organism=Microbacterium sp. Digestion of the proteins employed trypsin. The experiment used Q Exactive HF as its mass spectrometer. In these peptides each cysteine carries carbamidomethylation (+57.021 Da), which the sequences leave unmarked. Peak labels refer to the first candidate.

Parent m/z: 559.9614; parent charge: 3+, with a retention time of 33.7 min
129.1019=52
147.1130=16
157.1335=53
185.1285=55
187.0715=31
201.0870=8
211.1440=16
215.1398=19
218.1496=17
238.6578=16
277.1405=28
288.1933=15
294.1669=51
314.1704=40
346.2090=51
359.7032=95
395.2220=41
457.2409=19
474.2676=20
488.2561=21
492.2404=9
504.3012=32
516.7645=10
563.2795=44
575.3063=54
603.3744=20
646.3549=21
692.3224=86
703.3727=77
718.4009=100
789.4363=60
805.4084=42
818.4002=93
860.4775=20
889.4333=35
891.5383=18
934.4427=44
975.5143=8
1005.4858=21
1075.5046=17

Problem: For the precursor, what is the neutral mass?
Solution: The value is 1676.862 Da, the product of (m/z − 1.00728) and 3.

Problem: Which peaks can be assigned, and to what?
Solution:
ion	m/z
y1	147.1130
y2	218.1496
y4	346.2090
y5	474.2676
y7	646.3549
y8	703.3727
y9	818.4002
y10	889.4333
y12	1075.5046
b2	294.1669
b4	504.3012
b5	603.3744
b6	718.4009
b6^2+	359.7032
b7	789.4363
b7^2+	395.2220
b8	860.4775
b9^2+	488.2561
b10^2+	516.7645
y1-18	129.1019
y5-17	457.2409
b2-17	277.1405
int. DA	187.0715
int. PL	211.1440

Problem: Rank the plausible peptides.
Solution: HRPLVDAADGATQGAAK, 0.99

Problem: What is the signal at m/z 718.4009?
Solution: The peak at m/z 718.4009 belongs to b6, i.e. the first 6 residues (HRPLVD), charge 1+.

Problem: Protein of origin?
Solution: Serine--tRNA ligase (serS, A0AAD3X2E1, Microbacterium maritypicum), residues 365 to 381.

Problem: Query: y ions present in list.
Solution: y1, y2, y4, y5, y7, y8, y9, y10 and y12.